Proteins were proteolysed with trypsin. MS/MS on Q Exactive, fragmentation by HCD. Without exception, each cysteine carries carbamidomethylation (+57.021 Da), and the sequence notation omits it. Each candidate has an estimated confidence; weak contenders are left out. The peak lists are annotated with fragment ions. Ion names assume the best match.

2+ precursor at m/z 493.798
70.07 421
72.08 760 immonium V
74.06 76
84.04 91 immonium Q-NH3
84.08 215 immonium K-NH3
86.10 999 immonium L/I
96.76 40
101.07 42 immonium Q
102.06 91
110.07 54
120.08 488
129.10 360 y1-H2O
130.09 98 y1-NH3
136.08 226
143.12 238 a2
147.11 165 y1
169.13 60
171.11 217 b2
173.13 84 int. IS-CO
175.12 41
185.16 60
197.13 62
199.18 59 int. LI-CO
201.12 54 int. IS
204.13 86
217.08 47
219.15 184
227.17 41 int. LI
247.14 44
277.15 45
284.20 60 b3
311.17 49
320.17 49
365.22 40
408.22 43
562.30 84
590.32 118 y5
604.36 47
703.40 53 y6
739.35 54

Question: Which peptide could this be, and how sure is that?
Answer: VALISDIQK
Confidence in the match: confident
Close rivals: none

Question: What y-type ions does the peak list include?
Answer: y1, y5 and y6.

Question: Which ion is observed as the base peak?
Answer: The peak at m/z 86.10 belongs to immonium L/I, i.e. the immonium ion of leucine or isoleucine.

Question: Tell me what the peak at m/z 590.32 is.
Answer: m/z 590.32 is assigned as y5, that is, the last 5 residues (SDIQK), charge 1+.

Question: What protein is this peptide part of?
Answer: 5-formyltetrahydrofolate cyclo-ligase (TRIADDRAFT_54064, B3RR04, Trichoplax adhaerens), residues 22 to 30.